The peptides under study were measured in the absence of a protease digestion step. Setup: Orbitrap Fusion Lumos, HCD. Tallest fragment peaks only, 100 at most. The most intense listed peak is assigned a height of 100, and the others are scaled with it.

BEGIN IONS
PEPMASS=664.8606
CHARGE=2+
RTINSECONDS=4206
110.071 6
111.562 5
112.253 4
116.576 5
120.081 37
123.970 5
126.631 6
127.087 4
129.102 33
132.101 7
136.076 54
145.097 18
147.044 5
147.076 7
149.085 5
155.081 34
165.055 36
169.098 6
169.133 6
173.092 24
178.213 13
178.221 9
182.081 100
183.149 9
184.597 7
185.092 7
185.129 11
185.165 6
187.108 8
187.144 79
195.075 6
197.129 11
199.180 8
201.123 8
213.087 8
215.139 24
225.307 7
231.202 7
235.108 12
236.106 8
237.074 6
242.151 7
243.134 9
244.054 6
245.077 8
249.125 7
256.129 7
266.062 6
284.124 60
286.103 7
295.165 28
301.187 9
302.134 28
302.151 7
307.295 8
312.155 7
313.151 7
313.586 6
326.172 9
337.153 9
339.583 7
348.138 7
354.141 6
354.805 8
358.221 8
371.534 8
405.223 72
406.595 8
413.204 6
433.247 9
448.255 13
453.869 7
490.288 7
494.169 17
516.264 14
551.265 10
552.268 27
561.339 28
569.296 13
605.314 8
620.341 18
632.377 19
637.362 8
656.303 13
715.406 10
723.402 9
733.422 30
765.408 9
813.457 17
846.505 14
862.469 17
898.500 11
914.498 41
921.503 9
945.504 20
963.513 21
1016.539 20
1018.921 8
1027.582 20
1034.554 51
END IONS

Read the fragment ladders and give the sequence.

For precursor m/z 664.8606 and charge 2+: neutral mass 1327.707 Da.

y ions read from the C-terminal end; the starting point is water plus a proton (19.018):
y1 182.081: +163.063 = Y
y2 295.165: +113.084 = L/I
y? 813.457: +518.292 = an unresolved gap
y? 914.498: +101.041 = T
y? 1027.582: +113.084 = L/I
Interval from the last y ion to the full peptide (MH+): 301.13 = an unresolved gap

b ions: N-terminus first, starting mass one proton (1.007):
b2 173.092: +172.085 = a gap that fits A + T (order open)
b3 302.134: +129.042 = E
b5 516.264: +214.130 = a gap that fits L/I + T (order open)
b7 715.406: +199.142 = a gap that fits A + K (order open)
b8 862.469: +147.063 = F
b9 963.513: +101.044 = T
b10 1034.554: +71.041 = A
Delta (MH+ - H2O - last b): 276.15 = a gap that fits L/I + Y (order open)

These steps get as far as {172.085}ELT{199.142}FTALY, leaving the gaps open. Any L could be I.

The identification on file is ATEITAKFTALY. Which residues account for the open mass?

AT accounts for the 172.085 gap (calc. 172.085).
AK accounts for the 199.142 gap (calc. 199.132).
Total: 1327.702 Da calculated, 1327.707 Da from the precursor.

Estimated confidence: 0.99
Peaks accounted for: 182.081: y1+ | 295.165: y2+ | 813.457: y7+ | 914.498: y8+ | 1027.582: y9+ | 173.092: b2+ | 302.134: b3+ | 516.264: b5+ | 715.406: b7+ | 862.469: b8+ | 963.513: b9+ | 1034.554: b10+ | 620.341: y11-H2O++ | 155.081: b2-H2O+ | 284.124: b3-H2O+ | 569.296: b6-H2O+ | 945.504: b9-H2O+ | 1016.539: b10-H2O+ | 145.097: a2+ | 185.129: int(AL) | 187.144: int(IT-CO) | 197.129: int(IT-H2O) | 215.139: int(IT) | 243.134: int(EI) | 249.125: int(FT) | 301.187: int(TAK) | 433.247: int(FTAL) | 448.255: int(TAKF) | 120.081: immonium F | 136.076: immonium Y